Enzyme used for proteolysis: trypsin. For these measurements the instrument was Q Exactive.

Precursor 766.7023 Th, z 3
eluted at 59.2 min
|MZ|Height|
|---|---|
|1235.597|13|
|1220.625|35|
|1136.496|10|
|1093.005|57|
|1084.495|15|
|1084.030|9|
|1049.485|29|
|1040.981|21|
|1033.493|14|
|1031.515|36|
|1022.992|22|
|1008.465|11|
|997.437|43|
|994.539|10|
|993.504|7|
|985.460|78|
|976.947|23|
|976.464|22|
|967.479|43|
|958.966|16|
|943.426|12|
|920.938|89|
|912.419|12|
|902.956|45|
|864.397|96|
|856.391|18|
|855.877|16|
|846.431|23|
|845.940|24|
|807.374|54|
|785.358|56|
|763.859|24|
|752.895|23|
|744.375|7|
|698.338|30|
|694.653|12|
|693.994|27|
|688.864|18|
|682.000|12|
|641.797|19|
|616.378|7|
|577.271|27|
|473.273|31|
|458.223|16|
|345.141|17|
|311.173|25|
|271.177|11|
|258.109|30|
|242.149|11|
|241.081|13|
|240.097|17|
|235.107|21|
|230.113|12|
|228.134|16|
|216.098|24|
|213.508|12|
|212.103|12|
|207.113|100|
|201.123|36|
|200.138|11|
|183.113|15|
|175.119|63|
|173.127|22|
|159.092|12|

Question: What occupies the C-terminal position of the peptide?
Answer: Arginine, symbol R.

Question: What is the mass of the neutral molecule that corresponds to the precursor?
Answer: Applying (m/z − 1.00728) × 3 yields 2297.085 Da.

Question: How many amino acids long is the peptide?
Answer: Residues: 19.

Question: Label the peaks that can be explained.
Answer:
173.127: a2
175.119: y1
183.113: b2-18
200.138: internal LN-28
201.123: b2
216.098: internal SQ
228.134: internal LN
230.113: internal QE-28
240.097: internal QE-18
258.109: internal QE
311.173: b3-18
345.141: internal SQE
458.223: b4
577.271: y9^2+
641.797: y10^2+
698.338: y11^2+
763.859: y12^2+
785.358: y6
807.374: y13^2+
855.877: y14-17^2+
864.397: y14^2+
912.419: y15-17^2+
920.938: y15^2+
976.947: y16-17^2+
985.460: y16^2+
997.437: y8
1040.981: y17-17^2+
1049.485: y17^2+
1084.495: y18-17^2+
1093.005: y18^2+

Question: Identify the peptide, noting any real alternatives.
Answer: LSQELNSMLERPDYC[Carbamidomethyl]SVTR (high)

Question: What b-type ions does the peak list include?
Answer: b2 and b4.

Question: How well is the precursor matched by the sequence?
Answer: From the calculated m/z, 766.6999, an error of +3.1 ppm follows.

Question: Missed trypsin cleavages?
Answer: Zero missed sites.

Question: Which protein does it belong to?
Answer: Gelsolin-like domain-containing protein (DPMN_035123, A0A9D4M8M8), residues 76 to 94.